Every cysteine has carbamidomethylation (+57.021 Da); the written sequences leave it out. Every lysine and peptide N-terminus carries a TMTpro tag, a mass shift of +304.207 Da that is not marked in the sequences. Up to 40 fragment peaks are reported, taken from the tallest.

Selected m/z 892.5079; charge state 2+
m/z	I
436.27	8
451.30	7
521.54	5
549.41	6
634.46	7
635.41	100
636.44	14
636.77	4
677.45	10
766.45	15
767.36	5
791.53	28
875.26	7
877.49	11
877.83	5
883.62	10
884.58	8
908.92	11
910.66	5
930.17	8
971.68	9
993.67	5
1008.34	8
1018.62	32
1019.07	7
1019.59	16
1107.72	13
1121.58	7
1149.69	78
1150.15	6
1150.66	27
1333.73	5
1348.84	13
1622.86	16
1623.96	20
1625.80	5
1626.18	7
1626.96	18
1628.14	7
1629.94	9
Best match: MLQNVQMPSK
ID confidence: 99%
Other contenders: none
Mods: only the fixed ones; Precursor error: +1.7 ppm; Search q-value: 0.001; Precursor neutral mass: 1783.001 Da; Residues the ladder does not order: V5-Q6, P8-S9
Assignments: y1 451.30 | y3 635.41 | y4 766.45 | y6 993.67 | y7 1107.72 | y9 1348.84 | b1 436.27 | b2 549.41 | b3 677.45 | b4 791.53 | b6 1018.62 | b7 1149.69 | b9 1333.73 | y5-NH3 877.49 | a7 1121.58 | prec-H2O++ 883.62 | y3 isotope 636.44 | y4 isotope 767.36

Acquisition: Sampled organism(s): Macaca mulatta. Sample conditions: run type: fraction series; material: seminal fluid; mixed conditions: pre-THC, moderate THC, heavy THC and post-discontinuation samples plus pooled reference. Proteins were subjected to digestion with trypsin. MS instrument: Orbitrap Fusion. Low-resolution MS/MS; allow 0.5 m/z on fragment masses.